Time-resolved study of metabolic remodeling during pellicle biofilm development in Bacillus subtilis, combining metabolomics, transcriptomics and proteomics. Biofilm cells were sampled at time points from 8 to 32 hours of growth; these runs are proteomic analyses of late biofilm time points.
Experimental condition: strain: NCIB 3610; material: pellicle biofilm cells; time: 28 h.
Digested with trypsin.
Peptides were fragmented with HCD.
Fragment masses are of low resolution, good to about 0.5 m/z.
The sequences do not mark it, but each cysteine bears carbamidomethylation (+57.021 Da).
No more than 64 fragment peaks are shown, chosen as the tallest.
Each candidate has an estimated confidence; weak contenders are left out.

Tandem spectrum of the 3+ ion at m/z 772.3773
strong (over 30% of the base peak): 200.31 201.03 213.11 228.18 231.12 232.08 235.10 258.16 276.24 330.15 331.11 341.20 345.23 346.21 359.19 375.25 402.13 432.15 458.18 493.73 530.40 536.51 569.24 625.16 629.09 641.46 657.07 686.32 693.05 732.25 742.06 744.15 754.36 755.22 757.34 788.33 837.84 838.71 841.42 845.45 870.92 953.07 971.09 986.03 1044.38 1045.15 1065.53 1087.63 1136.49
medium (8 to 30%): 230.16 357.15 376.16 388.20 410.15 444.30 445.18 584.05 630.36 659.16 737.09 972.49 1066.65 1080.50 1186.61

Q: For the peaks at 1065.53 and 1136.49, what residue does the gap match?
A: Subtraction gives 70.96, which matches the residue mass of alanine (A) (71.04).

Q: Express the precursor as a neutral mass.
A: By the relation M = (m/z − 1.00728) × 3, M is 2314.110 Da.

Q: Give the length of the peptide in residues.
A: Number of residues: 20.

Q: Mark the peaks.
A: {"y2 +GR": 232.08, "y3 +I": 345.23, "y4 +S": 432.15, "y5 +H": 569.24, "y6 +Y": 732.25, "y7 +I": 845.45, "y9 +GY": 1065.53, "y10 +A": 1136.49, "y13^2 +M(+15.99)QA": 742.06, "y15^2 +EE": 870.92, "y17^2 +SL": 971.09, "y18^2 +F": 1044.38, "b2 +NL": 228.18, "b3 +F": 375.25, "b17^2": 986.03, "b3-H2O": 357.15, "b4-H2O": 444.30, "a9": 1080.50, "y9 M+1": 1066.65}

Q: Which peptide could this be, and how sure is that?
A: NLFSLEEM(+15.99)QAAGYIYHSIGR, 99%

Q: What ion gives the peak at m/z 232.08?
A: m/z 232.08 is assigned as y2, that is, the last 2 residues (GR), charge 1+.

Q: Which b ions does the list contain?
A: b2, b3 and b17.